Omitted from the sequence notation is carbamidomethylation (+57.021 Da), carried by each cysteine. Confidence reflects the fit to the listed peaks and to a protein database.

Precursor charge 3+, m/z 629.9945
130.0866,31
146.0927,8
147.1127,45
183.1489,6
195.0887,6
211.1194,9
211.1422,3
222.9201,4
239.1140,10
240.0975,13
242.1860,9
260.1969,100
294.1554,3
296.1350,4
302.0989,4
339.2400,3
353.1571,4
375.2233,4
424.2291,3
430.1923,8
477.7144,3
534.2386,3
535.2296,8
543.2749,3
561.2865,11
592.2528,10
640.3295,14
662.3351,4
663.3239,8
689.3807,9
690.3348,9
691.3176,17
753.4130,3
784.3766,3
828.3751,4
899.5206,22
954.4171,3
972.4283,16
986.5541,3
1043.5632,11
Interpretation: QQGTHGVHGSPLKADDIK
Probability correct: 0.90
Mods: none | Monoisotopic mass: 1886.9599 Da | Precursor mass error: +1.0 ppm | Bonds covered: 8 of 17 | Protein's organism: Verticillium dahliae | Neutral mass: 1886.962 Da | Order not shown by the fragments: Q1-H8, P11-L12, A14-D15
Fragment annotation:
147.1127 → y1
260.1969 → y2
375.2233 → y3
561.2865 → y5
689.3807 → y6
899.5206 → y8
986.5541 → y9
1043.5632 → y10
130.0866 → y1-NH3
242.1860 → y2-H2O
543.2749 → y5-H2O
239.1140 → b2-H2O
240.0975 → b2-NH3
296.1350 → b3-H2O
534.2386 → b5-H2O
535.2296 → b5-NH3
592.2528 → b6-NH3
690.3348 → b7-H2O
691.3176 → b7-NH3
828.3751 → b8-NH3
972.4283 → b10-NH3
183.1489 → int. PL-CO
195.0887 → int. HG
211.1422 → int. PL
294.1554 → int. HGV
302.0989 → int. ADD
339.2400 → int. PLK
353.1571 → int. GTHG
430.1923 → int. KADD
640.3295 → int. PLKADD

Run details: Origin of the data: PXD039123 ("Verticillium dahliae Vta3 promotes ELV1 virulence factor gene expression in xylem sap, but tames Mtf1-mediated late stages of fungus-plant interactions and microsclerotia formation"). The sample is from Verticillium dahliae JR2. The sample: strain: JR2; material: mycelium; medium: potato dextrose medium; time: 5 days growth; extract: GFP-Trap pull-down eluate. Protease used: trypsin. Tandem mass spectra were obtained on Q Exactive HF. Fragments with a clear isotope pattern were recalculated as singly charged ions.